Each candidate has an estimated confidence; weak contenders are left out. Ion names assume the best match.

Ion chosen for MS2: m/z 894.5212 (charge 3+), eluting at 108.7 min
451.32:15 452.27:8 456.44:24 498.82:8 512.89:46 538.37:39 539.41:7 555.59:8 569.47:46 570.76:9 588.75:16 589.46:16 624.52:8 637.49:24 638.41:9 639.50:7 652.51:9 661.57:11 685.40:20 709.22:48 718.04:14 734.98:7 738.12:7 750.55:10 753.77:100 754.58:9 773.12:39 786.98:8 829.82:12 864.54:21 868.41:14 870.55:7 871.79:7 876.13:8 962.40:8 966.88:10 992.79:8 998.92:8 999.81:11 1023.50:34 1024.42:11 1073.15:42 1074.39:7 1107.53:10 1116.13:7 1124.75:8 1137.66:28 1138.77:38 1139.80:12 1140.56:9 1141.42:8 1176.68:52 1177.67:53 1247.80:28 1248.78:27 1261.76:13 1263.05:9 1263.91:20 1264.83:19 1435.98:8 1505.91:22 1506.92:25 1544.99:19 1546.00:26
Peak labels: y1 451.32 | y2 538.37 | y3 637.49 | y4 750.55 | y5 864.54 | y6 992.79 | y8 1176.68 | y9 1247.80 | y9^2 624.52 | y12 1544.99 | y12^2 773.12 | y13^2 829.82 | y16^2 998.92 | b4 685.40 | b6^2 456.44 | b7^2 512.89 | b8 1137.66 | b8^2 569.47 | b10^2 661.57 | b11^2 718.04 | b12 1505.91 | b12^2 753.77 | b16^2 966.88 | b17^2 1023.50 | b19^2 1116.13 | b10-H2O^2 652.51 | b11-H2O^2 709.22 | y2 isotope 539.41 | y3 isotope 638.41 | y9 isotope 1248.78 | b12 isotope 1506.92
Top candidate: [+304.2071]-VGSHPELLPSIAPSQNLVSK[+304.2071]
Assignment confidence: 99%
Could also be: nothing close
Mods: a TMTpro tag on the N-terminus and a TMTpro tag on K20; Theoretical neutral mass: 2680.5409 Da; Share of listed intensity explained: 63%; Bond coverage: 13 of 19; Taxon: Homo sapiens; Neutral mass: 2680.542 Da

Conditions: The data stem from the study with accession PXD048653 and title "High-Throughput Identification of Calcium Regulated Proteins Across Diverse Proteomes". The specimen is from Homo sapiens. Experimental condition: strain: HEK293T; material: cell lysate, soluble fraction after heating; treatment: thermal gradient 42-62 °C (PISA); fraction: 2. Protease used: trypsin. For these measurements the instrument was Orbitrap Eclipse and fragmentation was done by CID. Fragments were measured at unit resolution, so match them within 0.5 m/z.